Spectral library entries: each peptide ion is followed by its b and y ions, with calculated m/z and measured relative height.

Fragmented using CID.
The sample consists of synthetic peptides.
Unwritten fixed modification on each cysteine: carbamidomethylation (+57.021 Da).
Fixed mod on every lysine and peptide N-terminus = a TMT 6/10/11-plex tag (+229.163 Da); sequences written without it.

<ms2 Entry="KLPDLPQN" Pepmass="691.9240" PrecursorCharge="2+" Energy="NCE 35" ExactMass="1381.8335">
<mz>261.119 358.172 456.800 471.256 513.342 561.868 586.283 587.428 625.897 683.336 700.512 796.420 797.565 912.592 1025.676</mz>
<ab>5 104 454 91 145 86 23 91 309 999 64 36 14 209 204</ab>
<ann>"y2" "y3" "b4^2" "y4" "b5^2" "b6^2" "y5" "b1" "b7^2" "y6" "b2" "y7" "b3" "b4" "b5"</ann>
</ms2>

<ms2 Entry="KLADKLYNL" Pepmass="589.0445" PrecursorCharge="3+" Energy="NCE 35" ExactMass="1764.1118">
<mz>294.218 350.760 386.278 443.792 497.792 622.421 678.963 760.494 817.516 879.550 886.576 994.577 1065.614 1178.698</mz>
<ab>118 118 176 999 352 118 147 206 29 352 59 59 59 29</ab>
<ann>"b1^2" "b2^2" "b3^2" "b4^2" "y6^2" "b5^2" "b6^2" "b7^2" "b8^2" "y5" "b4" "y6" "y7" "y8"</ann>
</ms2>

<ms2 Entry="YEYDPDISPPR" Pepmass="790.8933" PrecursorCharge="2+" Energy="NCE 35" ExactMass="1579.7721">
<mz>369.224 393.234 456.257 522.276 569.341 684.367 685.339 781.420 800.366 896.447 1012.446 1059.510 1125.530 1188.553 1212.562</mz>
<ab>40 40 20 120 569 10 60 759 999 20 360 40 30 30 50</ab>
<ann>"y3" "b1" "y4" "b2" "y5" "y6" "b3" "y7" "b4" "y8" "b6" "y9" "b7" "y10" "b8"</ann>
</ms2>